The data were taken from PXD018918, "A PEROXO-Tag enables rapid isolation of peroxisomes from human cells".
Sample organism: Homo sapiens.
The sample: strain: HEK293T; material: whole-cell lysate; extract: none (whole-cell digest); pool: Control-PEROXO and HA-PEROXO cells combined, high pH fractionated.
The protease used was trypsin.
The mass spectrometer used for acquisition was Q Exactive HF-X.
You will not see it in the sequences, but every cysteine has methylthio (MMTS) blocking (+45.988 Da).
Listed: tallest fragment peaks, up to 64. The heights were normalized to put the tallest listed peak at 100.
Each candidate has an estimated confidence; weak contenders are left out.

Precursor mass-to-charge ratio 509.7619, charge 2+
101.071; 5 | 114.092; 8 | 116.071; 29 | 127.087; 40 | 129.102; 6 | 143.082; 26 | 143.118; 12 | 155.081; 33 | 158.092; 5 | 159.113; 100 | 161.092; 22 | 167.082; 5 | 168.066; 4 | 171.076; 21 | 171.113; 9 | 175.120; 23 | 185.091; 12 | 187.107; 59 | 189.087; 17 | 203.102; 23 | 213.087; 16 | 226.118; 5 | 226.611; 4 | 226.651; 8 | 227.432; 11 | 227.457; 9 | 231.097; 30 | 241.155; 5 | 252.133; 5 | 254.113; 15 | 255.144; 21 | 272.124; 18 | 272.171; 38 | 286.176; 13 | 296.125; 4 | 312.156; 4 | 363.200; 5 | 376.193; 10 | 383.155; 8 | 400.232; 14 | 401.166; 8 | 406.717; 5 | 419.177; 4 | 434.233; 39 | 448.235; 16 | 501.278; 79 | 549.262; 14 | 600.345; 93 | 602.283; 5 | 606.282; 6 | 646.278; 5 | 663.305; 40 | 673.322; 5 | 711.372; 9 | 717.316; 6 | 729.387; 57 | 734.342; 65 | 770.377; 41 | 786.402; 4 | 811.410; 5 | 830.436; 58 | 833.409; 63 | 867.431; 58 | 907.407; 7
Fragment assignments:
mz,ion
600.345,y5
501.278,y4
830.436,y7
729.387,y6
272.171,y2
175.120,y1
161.092,a2
171.076,b2-H2O
255.144,y2-NH3
272.124,b3-H2O
189.087,b2
400.232,y3
711.372,y6-H2O
401.166,b4-H2O
101.071,imm. Q
406.717,y7-H2O++
158.092,y1-NH3
419.177,b4
Top hit: STTEVTQPR
ID confidence: 99%
Mods: none
Monoisotopic mass: 1017.5091 Da
Precursor mass error: +0.2 ppm
Matched intensity: 36%
Bonds covered: 7 of 8
Protein match: General transcription factor II-I (GTF2I, P78347)
Residues: 547-555
Neutral mass: 1017.509 Da
Order taken from the database: S1-T2